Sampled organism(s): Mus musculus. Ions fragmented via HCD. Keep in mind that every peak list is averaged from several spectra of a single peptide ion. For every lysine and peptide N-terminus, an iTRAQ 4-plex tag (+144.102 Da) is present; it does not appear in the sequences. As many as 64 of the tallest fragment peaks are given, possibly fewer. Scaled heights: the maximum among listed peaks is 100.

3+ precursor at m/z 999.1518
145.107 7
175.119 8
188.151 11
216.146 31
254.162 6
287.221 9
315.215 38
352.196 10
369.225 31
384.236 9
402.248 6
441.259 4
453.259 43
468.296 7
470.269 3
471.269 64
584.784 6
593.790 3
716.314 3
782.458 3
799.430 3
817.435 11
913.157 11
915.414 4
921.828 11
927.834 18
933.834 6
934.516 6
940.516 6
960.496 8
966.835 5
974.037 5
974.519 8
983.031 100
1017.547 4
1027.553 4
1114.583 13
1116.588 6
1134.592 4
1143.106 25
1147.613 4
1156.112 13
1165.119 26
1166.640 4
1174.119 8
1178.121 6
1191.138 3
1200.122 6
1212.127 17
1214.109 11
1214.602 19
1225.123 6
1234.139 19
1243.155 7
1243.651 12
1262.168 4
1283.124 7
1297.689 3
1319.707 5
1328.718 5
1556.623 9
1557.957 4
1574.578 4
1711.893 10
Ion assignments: y1 +R = 175.119; y3 +PP = 369.225; y4 +V = 468.296; y7 +SNI = 782.458; y9 +SA = 940.516; y10 +S = 1027.553; y11 +S = 1114.583; y13 +TI = 1328.718; y18 = 1711.893; y19²⁺ +R = 934.516; y20²⁺ +P = 983.031; y24²⁺ = 1214.109; b1 +A = 216.146; b2 +V = 315.215; b3 +S = 402.248; y2-H2O = 254.162; y3-NH3 = 352.196; y20-H2O²⁺ = 974.037; y20-NH3²⁺ = 974.519; y21-H3PO4²⁺ = 1017.547; y23-H3PO4²⁺ = 1116.588; y24-H3PO4²⁺ = 1165.119; b3-H2O = 384.236; b4-H3PO4 = 471.269; b10-H3PO4²⁺ = 593.790; a1 = 188.151; a2 = 287.221; internal PPTS[+79.9663]PR = 716.314; whole tag = 145.107; y24²⁺ 13C = 1214.602
ID: AVSS[+79.9663]PPTS[+79.9663]PRPGSAATISSSASNIVPPR
Certainty: 0.98
Modified residues: phosphorylation on S4 and phosphorylation on S8 | Chemical formula: C118[13C]3H205N36[15N]O47P2 | Monoisotopic mass: 2994.4335 Da | Order not shown by the fragments: P5-S8, P11-A15, T16-I17, S20-A21, S22-I24